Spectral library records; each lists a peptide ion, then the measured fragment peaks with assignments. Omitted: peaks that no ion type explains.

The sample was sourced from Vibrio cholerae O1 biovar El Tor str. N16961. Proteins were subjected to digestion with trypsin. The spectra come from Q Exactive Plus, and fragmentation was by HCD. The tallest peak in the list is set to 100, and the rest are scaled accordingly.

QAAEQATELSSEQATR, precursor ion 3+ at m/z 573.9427
101.071	36	a1
102.055	27	immonium E
175.118	33	y1
200.102	11	b2
347.202	14	y3
475.262	29	y4
510.230	12	b5-H2O
528.238	10	b5
582.256	11	b6-NH3
599.276	10	b6
604.304	25	y5
682.316	14	b7-H2O
691.333	57	y6
760.360	11	y7-H2O
778.366	100	y7
811.350	21	b8-H2O
829.366	20	b8
891.451	35	y8
Match confidence: confident, 99%